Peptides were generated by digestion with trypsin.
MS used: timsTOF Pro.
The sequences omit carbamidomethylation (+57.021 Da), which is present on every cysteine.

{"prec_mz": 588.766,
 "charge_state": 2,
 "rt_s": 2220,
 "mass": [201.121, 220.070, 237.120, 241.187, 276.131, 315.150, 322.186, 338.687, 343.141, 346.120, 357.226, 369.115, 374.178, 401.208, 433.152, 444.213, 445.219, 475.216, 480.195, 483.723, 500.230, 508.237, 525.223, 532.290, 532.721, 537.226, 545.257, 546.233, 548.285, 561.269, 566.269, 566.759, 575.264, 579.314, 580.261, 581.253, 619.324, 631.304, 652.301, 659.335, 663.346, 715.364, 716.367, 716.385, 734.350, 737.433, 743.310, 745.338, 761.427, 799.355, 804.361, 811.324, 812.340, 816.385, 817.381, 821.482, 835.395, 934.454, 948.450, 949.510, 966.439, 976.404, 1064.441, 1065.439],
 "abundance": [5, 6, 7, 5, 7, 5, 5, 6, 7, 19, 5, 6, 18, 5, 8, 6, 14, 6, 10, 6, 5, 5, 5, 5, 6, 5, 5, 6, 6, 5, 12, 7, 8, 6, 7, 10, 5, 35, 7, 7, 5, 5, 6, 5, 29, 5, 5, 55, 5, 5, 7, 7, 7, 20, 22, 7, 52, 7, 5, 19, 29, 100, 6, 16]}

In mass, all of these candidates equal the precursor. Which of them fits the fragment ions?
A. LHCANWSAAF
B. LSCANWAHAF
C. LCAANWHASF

LSCANWAHAF, listed as B.

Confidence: 99%
Ion assignments:
976.404,y8
745.338,y6
631.304,y5
816.385,y7
374.178,y3
445.219,y4
480.195,y8-NH3²⁺
237.120,y2
343.141,b3-H2O
580.261,prec-NH3²⁺
546.233,b5
799.355,y7-NH3
201.121,b2